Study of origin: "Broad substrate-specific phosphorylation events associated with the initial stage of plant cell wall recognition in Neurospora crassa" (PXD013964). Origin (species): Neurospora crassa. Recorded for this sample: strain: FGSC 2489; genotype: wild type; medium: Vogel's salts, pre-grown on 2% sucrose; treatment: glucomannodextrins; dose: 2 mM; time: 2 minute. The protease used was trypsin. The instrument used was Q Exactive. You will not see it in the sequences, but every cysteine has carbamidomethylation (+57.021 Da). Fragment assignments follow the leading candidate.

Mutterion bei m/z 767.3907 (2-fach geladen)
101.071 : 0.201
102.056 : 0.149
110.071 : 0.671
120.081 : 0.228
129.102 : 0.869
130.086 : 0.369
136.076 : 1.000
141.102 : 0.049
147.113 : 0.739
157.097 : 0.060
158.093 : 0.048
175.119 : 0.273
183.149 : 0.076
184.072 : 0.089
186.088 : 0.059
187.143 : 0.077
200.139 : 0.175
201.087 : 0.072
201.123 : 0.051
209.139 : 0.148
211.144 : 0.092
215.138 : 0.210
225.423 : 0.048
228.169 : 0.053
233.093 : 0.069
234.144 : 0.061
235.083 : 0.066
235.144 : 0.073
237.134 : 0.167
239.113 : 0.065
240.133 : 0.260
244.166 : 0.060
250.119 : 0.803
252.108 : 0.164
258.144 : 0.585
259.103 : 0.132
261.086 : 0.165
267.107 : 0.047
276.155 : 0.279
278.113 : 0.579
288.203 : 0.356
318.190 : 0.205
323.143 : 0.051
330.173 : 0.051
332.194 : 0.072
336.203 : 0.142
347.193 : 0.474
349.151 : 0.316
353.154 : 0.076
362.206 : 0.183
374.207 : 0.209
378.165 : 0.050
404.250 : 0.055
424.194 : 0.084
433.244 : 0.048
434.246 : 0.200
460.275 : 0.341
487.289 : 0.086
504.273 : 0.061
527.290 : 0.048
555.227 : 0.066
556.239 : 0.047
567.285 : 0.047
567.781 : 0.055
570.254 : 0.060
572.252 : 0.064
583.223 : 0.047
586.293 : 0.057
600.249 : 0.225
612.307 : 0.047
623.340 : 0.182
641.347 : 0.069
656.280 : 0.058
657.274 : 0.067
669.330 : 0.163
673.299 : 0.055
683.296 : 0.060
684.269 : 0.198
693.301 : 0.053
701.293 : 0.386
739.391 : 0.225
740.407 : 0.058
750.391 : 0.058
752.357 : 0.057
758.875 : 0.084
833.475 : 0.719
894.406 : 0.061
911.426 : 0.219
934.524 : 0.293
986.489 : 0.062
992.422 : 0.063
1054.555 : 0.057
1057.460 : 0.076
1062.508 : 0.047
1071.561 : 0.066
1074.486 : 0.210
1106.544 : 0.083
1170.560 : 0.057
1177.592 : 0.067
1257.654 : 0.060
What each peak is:
mz,ion
102.056,Imm-E
110.071,Imm-H
129.102,y1-H2O
130.086,y1-NH3
136.076,Imm-Y
147.113,y1
158.093,int AN-CO
183.149,int PL-CO
186.088,int AN
201.087,int AE
211.144,int PL
239.113,int HT
250.119,a2
252.108,int NH
258.144,y2-H2O
261.086,b2-NH3
276.155,y2
278.113,b2
323.143,int ANH
347.193,y3
349.151,b3
353.154,int NHT
374.207,int PLY
424.194,int ANHT
460.275,y4
487.289,int PLYL
527.290,y9-H2O^2
583.223,b5-NH3
600.249,b5
623.340,y5
673.299,a6
683.296,b6-H2O
684.269,b6-NH3
701.293,b6
758.875,precursor-NH3^2
833.475,y7
894.406,b8-NH3
911.426,b8
934.524,y8
1054.555,y9-NH3
1057.460,b9-NH3
1074.486,b9
1170.560,b10-NH3
What it could be:
* NYANHTPLYLAEK	0.99
PTMs: none
Precursor error: +2.9 ppm
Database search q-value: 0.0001
From protein: asparaginase (NCU03768, V5ILF4)
Protein positions: 478-490
Observed mass: 1532.767 Da
Order not shown by the fragments: N1-Y2, N4-H5, P7-L8